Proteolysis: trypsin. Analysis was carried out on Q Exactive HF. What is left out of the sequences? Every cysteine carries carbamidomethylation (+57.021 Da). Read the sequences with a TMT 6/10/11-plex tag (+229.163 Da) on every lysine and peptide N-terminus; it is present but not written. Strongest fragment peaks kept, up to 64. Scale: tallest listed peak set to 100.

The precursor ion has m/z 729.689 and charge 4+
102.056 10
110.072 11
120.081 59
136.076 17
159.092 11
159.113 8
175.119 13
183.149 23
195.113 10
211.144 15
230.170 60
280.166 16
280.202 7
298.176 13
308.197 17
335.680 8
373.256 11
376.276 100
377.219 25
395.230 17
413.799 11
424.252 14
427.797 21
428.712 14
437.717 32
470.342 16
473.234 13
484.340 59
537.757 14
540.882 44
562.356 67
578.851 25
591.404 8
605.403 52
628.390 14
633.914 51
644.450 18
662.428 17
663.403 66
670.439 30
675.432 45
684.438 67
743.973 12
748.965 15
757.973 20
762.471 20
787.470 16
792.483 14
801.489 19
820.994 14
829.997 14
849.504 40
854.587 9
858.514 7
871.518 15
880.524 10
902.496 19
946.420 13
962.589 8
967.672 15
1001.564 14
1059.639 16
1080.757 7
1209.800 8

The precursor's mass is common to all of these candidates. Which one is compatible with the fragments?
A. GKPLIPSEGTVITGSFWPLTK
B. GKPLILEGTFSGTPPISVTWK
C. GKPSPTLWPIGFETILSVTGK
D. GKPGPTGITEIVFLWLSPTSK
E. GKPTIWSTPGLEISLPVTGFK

(B)

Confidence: very high, 99%
Fragment ions:
102.056: imm(E)
120.081: imm(F)
159.092: imm(W)
183.149: int. PL-CO
195.113: int. PP
211.144: int. PL
230.170: intact tag
280.166: int. PIS-H2O
298.176: int. PIS
308.197: int. PPI
376.276: y1+
395.230: int. PPIS
427.797: b4++
484.340: b5++
540.882: b6++
562.356: y2+
578.851: y8++
605.403: b7++
633.914: b8++
644.450: b2+
663.403: y3+
675.432: b9-H2O++
684.438: b9++
748.965: b10-H2O++
757.973: b10++
762.471: y4+
792.483: b11-H2O++
801.489: b11++
820.994: b12-H2O++
829.997: b12++
849.504: y5+
854.587: b4+
871.518: b13-H2O++
880.524: b13++
962.589: y6+
967.672: b5+
1059.639: y7+
1080.757: b6+
1209.800: b7+